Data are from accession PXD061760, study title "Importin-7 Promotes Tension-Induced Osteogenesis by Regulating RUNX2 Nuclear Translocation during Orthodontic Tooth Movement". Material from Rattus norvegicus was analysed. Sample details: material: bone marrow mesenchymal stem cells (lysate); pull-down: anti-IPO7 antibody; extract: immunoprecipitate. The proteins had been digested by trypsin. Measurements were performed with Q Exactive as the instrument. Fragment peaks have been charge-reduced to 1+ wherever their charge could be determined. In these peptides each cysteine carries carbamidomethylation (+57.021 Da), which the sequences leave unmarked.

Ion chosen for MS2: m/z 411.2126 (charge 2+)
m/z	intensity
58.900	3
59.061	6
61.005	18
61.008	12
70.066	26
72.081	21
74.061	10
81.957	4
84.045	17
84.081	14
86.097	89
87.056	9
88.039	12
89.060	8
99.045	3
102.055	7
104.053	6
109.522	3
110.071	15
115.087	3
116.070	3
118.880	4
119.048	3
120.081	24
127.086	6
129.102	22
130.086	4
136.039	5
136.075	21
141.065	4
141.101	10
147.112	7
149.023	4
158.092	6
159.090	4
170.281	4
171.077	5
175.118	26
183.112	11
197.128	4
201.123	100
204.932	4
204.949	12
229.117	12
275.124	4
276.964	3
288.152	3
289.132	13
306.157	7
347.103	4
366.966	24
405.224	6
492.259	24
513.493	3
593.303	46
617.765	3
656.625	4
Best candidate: DLTSVMR (near certain)
Chemical formula: C33H60N10O12S
Theoretical neutral mass: 820.4113 Da
Precursor error: -0.8 ppm
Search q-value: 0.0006
Protein match: Spectrin beta chain (Sptbn1, A6JQC5)
Position in protein: 669-675
Species: Rattus norvegicus
Precursor neutral mass: 820.411 Da
Order not fixed by the main ion series: D1-L2
Peak annotations:
| m/z | ion |
|---|---|
| 72.081 | Imm-V |
| 74.061 | Imm-T |
| 86.097 | Imm-L/I |
| 88.039 | a(1) |
| 104.053 | Imm-M |
| 158.092 | y(1)-NH3 |
| 175.118 | y(1) |
| 201.123 | a(2) |
| 229.117 | b(2) |
| 288.152 | y(5)-H2O^2 |
| 289.132 | y(2)-NH3 |
| 306.157 | y(2) |
| 405.224 | y(3) |
| 492.259 | y(4) |
| 593.303 | y(5) |